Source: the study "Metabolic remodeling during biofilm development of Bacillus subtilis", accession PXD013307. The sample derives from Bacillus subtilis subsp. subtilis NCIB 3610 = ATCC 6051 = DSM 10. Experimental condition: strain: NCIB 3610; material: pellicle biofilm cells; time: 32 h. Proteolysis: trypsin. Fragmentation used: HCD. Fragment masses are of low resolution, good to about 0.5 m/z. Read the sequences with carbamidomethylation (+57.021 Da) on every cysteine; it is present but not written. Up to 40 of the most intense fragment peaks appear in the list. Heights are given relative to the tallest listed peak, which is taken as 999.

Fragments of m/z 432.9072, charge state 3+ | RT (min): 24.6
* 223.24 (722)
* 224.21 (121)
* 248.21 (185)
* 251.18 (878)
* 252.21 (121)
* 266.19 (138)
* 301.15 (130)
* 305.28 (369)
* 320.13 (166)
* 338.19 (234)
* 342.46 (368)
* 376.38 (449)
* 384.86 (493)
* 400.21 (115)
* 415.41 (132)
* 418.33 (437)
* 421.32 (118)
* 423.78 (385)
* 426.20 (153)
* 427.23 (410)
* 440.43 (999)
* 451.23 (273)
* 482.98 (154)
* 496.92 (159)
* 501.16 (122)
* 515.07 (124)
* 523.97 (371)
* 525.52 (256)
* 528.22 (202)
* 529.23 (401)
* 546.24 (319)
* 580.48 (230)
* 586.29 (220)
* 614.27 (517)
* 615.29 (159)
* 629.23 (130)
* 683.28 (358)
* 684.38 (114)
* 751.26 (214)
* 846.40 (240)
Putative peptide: HLSIYHQIGTK
How sure: 99%
Calculated monoisotopic mass: 1295.6986 Da
Intensity explained: 76%
Backbone bonds with an ion: 9 of 10
From protein: Uncharacterized protein YjcH (yjcH, O31630)
Protein's organism: Bacillus subtilis
Order not fixed by the main ion series: T10-K11
Explained peaks: 223.24 a2 | 248.21 y2 | 251.18 b2 | 305.28 y3 | 320.13 b3-H2O | 338.19 b3 | 342.46 y6++ | 376.38 b6++ | 400.21 y4-H2O | 418.33 y4 | 423.78 y7++ | 427.23 prec-H2O+++ | 440.43 b7++ | 451.23 b4 | 496.92 b8++ | 523.97 y9++ | 525.52 b9++ | 546.24 y5 | 580.48 y10++ | 614.27 b5 | 615.29 b5 isotope | 683.28 y6 | 684.38 y6 isotope | 751.26 b6 | 846.40 y7